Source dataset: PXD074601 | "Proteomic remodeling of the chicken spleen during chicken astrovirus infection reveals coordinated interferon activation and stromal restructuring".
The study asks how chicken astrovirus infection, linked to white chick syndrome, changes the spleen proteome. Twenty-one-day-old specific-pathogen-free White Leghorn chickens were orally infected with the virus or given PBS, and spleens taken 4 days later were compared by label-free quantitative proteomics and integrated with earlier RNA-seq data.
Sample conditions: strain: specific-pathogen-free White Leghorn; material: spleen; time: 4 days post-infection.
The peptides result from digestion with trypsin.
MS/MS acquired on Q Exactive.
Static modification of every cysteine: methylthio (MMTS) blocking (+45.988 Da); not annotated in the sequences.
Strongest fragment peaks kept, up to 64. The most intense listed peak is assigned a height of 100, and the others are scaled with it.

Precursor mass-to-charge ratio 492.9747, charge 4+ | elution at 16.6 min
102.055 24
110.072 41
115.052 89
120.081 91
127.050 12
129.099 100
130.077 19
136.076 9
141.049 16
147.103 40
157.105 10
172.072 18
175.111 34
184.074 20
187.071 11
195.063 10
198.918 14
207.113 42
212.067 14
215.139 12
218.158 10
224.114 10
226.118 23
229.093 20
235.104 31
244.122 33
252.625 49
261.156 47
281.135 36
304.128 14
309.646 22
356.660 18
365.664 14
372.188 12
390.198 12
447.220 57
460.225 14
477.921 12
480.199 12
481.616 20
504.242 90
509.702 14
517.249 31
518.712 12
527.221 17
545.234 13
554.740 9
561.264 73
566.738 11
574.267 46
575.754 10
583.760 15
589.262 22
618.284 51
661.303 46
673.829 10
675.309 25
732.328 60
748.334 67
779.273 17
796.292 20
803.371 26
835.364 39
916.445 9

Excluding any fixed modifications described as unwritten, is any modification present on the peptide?
Modifications to report: none.

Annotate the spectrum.
261.16 (y2); 390.20 (y3); 447.22 (y4); 224.11 (y4(2+)); 504.24 (y5); 252.63 (y5(2+)); 561.26 (y6); 281.14 (y6(2+)); 618.28 (y7); 309.65 (y7(2+)); 675.31 (y8); 732.33 (y9); 803.37 (y10); 916.45 (y11); 229.09 (b2); 480.20 (b4); 796.29 (b8); 527.22 (b10(2+)); 583.76 (b11(2+)); 372.19 (y3-18); 212.07 (b2-17); 779.27 (b8-17); 518.71 (b10-17(2+)); 172.07 (int. GGG); 187.07 (int. GE); 102.06 (imm E); 110.07 (imm H)

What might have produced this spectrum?
#1 NNNHGSGDKELAGGGGGGENK	0.99

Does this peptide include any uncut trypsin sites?
No cut occurred after K9, so the count is 1.

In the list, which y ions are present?
y2, y3, y4, y5, y6, y7, y8, y9, y10 and y11.

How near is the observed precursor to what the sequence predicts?
Error in ppm: +0.8 (calculated m/z 492.9743).